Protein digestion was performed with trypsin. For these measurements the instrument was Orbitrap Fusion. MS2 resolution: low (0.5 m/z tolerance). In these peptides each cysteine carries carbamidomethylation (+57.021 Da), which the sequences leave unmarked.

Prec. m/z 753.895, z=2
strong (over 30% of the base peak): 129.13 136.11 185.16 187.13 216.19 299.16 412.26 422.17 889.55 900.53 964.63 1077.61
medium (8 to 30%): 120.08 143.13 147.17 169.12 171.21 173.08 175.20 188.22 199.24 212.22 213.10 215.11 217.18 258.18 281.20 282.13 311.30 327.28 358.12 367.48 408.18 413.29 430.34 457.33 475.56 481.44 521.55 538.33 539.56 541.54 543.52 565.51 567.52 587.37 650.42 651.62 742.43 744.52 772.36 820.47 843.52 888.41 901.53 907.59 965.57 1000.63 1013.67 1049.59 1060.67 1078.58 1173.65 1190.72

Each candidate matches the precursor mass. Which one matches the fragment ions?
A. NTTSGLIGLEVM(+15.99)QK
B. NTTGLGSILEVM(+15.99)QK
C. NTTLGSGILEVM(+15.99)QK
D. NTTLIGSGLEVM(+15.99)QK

D

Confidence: 0.99
Assignments:
m/z 129.13: y1-18
m/z 147.17: y1
m/z 199.24: b2-17
m/z 216.19: b2
m/z 258.18: y2-17
m/z 299.16: b3-18
m/z 412.26: b4-18
m/z 422.17: y3
m/z 430.34: b4
m/z 539.56: y10^2+
m/z 543.52: b5
m/z 650.42: y5
m/z 744.52: b8
m/z 820.47: y7
m/z 907.59: y8
m/z 964.63: y9
m/z 965.57: y9 isotope
m/z 1077.61: y10
m/z 1078.58: y10 isotope
m/z 1173.65: y11-17
m/z 1190.72: y11